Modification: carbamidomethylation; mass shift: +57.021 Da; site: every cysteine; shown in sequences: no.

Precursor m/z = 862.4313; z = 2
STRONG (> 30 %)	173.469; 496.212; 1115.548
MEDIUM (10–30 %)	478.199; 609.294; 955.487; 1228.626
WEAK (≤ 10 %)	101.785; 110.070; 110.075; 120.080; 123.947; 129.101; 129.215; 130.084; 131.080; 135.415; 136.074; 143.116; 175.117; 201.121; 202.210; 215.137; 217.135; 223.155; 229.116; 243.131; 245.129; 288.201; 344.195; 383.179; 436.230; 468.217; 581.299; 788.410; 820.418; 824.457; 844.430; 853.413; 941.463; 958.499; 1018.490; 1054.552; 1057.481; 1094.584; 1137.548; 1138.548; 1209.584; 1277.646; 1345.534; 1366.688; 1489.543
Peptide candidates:
1. (ac)-AGTSHIPTEELEELR	0.90
Elemental formula: C73H118N20O28
Calculated mass: 1722.8424 Da
Error: +3.2 ppm
Bonds covered: 6 of 14
Measured neutral mass: 1722.848 Da
Peak annotations: y9 1115.55, b5 496.21, b6 609.29, y10 1228.63, b5-H2O 478.20, H immonium 110.07, int. EL-CO 215.14, int. EL 243.13, a6 581.30, a5 468.22, parent-H2O++ 853.41, y8 1018.49, y6 788.41, y2 288.20, y1 175.12

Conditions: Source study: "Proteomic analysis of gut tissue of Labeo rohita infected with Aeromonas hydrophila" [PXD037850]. Source organism: Labeo rohita. Proteomic comparison of intestine tissue of Labeo rohita (rohu) infected with Aeromonas hydrophila versus PBS-injected controls, sampled 48 hours after challenge. Label-free discovery proteomics on four pooled samples per group, with targeted SRM validation. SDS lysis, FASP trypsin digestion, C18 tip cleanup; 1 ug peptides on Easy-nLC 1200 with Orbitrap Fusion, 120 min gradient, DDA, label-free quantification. Sample conditions: material: intestine tissue; treatment: vehicle (PBS injection); time: 48 hours post infection. enzyme=trypsin. Note that the data were acquired on Orbitrap Fusion with HCD fragmentation.